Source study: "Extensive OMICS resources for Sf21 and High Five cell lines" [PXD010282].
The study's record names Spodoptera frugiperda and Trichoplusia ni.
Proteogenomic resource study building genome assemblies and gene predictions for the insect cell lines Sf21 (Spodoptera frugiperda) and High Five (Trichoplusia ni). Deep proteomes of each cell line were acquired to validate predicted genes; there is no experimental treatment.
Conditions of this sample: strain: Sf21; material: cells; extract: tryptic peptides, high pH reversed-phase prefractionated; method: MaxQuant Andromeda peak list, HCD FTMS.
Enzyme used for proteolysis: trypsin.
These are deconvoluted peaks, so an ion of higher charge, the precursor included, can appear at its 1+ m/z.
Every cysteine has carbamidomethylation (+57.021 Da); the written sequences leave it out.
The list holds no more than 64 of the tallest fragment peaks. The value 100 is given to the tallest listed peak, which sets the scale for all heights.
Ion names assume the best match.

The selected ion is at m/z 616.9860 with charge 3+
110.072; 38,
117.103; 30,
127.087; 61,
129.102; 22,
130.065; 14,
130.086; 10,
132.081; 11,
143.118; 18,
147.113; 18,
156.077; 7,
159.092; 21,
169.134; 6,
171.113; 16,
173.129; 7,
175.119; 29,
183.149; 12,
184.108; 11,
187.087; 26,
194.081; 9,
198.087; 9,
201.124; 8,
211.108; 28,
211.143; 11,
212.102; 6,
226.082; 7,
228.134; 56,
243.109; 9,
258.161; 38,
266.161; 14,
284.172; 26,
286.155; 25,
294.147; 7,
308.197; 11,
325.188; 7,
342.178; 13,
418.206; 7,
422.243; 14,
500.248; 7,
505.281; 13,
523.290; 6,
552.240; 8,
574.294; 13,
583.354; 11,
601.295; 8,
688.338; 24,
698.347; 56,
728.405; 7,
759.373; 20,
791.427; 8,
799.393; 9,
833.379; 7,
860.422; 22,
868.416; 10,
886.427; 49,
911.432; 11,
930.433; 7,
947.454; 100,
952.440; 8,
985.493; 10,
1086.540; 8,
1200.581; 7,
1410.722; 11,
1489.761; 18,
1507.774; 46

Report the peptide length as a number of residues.
17 amino acid residues.

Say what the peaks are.
147.113 → y1
284.172 → y2
500.248 → y4
601.295 → y5
698.347 → y6
799.393 → y7
886.427 → y8
985.493 → y9
1086.540 → y10
1200.581 → y11
1410.722 → y13
1507.774 → y14
228.134 → b2
342.178 → b3
129.102 → y1-18
130.086 → y1-17
266.161 → y2-18
868.416 → y8-18
1489.761 → y14-18
211.108 → b2-17
308.197 → int. PPL
325.188 → int. PLN
422.243 → int. NPPL
523.290 → int. PPLNT
552.240 → int. PTSEH
110.072 → immonium H

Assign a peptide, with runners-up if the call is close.
VQNPPLNTVSTPTSEHK
Reliability: 99%